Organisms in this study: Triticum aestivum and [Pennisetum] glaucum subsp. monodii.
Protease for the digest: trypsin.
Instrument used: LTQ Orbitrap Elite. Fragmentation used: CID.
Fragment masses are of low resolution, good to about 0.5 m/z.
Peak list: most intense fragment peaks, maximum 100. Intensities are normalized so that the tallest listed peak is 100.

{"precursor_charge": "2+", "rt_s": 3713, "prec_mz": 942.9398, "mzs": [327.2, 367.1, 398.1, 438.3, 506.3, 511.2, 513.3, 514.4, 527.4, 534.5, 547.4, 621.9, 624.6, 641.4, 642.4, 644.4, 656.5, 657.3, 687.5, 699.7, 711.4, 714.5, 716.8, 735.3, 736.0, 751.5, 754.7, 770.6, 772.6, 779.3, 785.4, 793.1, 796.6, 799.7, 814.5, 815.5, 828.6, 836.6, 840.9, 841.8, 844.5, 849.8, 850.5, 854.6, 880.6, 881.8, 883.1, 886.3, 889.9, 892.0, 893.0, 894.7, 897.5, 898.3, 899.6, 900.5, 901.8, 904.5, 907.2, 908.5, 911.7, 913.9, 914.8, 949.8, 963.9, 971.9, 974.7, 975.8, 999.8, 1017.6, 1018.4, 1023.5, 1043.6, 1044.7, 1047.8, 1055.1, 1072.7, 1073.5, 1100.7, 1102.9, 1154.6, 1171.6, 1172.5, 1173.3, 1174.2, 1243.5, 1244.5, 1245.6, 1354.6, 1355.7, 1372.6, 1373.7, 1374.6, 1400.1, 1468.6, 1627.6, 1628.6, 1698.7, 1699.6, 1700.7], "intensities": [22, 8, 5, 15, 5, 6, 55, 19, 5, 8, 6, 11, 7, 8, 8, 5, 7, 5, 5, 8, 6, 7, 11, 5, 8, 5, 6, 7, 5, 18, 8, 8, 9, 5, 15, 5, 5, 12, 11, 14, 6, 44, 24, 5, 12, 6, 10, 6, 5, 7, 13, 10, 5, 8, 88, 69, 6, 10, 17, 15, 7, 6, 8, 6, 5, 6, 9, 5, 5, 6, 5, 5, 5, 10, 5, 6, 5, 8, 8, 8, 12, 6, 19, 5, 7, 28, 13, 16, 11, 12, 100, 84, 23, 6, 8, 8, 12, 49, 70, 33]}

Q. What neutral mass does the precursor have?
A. 1883.865 Da = 2 × (m/z − 1.00728).

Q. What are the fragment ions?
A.
* 513.3 = y6
* 657.3 = b6
* 785.4 = b7
* 1043.6 = b9
* 1172.5 = b10
* 1243.5 = b11
* 1372.6 = b12
* 1627.6 = b15
* 814.5 = b15^2+
* 1698.7 = b16
* 849.8 = b16^2+
* 1468.6 = y14-H2O
* 511.2 = b5-NH3
* 897.5 = b8-NH3
* 1154.6 = b10-H2O
* 1354.6 = b12-H2O
* 514.4 = y6 isotope
* 1244.5 = b11 isotope
* 1373.7 = b12 isotope

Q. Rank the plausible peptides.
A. EVAVEEKEEEAEPSAAPA, 0.99

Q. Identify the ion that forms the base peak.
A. m/z 1372.6, ion b12, the first 12 residues (EVAVEEKEEEAE), charge 1+.